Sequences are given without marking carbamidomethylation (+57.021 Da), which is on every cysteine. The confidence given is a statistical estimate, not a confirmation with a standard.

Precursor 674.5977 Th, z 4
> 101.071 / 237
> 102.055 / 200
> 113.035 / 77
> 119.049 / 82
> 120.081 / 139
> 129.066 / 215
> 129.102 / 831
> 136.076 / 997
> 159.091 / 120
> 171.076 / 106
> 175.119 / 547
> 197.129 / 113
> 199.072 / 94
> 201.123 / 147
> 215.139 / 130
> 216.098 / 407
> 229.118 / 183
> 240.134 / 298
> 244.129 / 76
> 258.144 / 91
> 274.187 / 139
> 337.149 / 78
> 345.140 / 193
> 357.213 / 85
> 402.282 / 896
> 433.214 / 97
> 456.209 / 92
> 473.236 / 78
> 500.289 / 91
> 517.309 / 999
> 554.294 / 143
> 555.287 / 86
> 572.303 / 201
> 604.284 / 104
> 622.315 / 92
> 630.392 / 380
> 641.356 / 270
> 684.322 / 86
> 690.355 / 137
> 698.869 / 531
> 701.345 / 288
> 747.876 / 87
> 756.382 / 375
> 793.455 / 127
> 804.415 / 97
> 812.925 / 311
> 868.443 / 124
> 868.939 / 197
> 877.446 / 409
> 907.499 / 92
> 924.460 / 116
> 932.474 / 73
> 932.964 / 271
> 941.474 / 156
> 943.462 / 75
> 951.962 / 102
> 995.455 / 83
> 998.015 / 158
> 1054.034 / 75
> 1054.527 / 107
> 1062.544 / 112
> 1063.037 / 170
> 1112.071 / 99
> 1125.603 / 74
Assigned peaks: 517.309 -> y4; 136.076 -> imm Y; 402.282 -> y3; 175.119 -> y1; 698.869 -> y11++; 877.446 -> y14++; 216.098 -> b2; 630.392 -> y5; 756.382 -> y12++; 812.925 -> y13++; 240.134 -> internal EK-H2O; 701.345 -> b6; 932.964 -> y15-NH3++; 641.356 -> y10++; 101.071 -> imm Q; 572.303 -> b5; 102.055 -> imm E; 868.939 -> y14-NH3++; 345.140 -> b3; 229.118 -> internal VE; 1063.037 -> y17++ M+1; 998.015 -> y16++; 941.474 -> y15++; 201.123 -> internal VE-CO; 554.294 -> b5-H2O; 274.187 -> y2; 120.081 -> imm F; 690.355 -> y11-NH3++; 793.455 -> y6; 868.443 -> y14-H2O++; 1062.544 -> y17++; 1054.527 -> y17-NH3++ M+1; 951.962 -> b16++; 1112.071 -> y18++; 804.415 -> y13-NH3++; 199.072 -> b2-NH3; 456.209 -> b4-NH3; 907.499 -> y7; 258.144 -> internal EK; 747.876 -> y12-NH3++; 684.322 -> b6-NH3; 357.213 -> internal EKV; 473.236 -> b4; 244.129 -> internal DK; 1054.034 -> y17-NH3++; 1125.603 -> y9; 932.474 -> y15-H2O++
Hits:
1. TNEKVELQELN(deam)DRFANYIDKVR: 99%
Chemical formula: C117H187N33O40; Calculated mass: 2694.3613 Da; Precursor mass error: +0.1 ppm; Matched intensity: 82%; Backbone bonds with an ion: 19 of 21; Protein match: Vimentin (VIM, P08670); Protein positions: 101-122; Measured neutral mass: 2694.362 Da

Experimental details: The sample was taken from Homo sapiens. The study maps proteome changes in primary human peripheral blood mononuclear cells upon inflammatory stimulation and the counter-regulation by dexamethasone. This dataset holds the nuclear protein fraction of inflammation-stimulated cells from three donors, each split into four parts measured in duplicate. The digesting enzyme was trypsin. The method of fragmentation was HCD.